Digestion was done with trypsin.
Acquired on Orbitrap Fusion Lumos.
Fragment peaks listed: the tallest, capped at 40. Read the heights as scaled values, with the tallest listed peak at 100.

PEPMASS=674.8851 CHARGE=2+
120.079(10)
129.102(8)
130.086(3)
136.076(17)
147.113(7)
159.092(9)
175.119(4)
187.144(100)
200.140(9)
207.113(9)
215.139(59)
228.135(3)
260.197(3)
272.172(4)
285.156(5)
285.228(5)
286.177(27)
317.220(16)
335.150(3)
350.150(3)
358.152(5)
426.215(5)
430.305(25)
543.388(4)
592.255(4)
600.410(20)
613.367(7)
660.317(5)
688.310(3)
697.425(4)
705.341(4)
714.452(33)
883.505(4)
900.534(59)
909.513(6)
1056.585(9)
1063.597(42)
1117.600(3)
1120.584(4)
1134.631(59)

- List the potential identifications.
  TLAYWNGILGLK (0.99)

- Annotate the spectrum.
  {"y1-H2O": 129.102, "y1-NH3": 130.086, "imm Y": 136.076, "y1": 147.113, "imm W": 159.092, "a2": 187.144, "b2": 215.139, "y2": 260.197, "int. NGI": 285.156, "b3": 286.177, "y3": 317.220, "int. YW": 350.150, "int. WNG": 358.152, "y4": 430.305, "y5": 543.388, "y6": 600.410, "y7-NH3": 697.425, "y7": 714.452, "y8-NH3": 883.505, "y8": 900.534, "y9": 1063.597, "y10-NH3": 1117.600, "y10": 1134.631}

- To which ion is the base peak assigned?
  m/z 187.144 is a2: the first 2 residues (TL), charge 1+, minus CO.

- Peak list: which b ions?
  b2 and b3.

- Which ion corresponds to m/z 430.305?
  Ion y4 is the peak at m/z 430.305: the last 4 residues (LGLK), charge 1+.

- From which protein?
  VOC domain-containing protein (g.31381, A0A1B6G0D8, Cuerna arida), residues 107 to 118.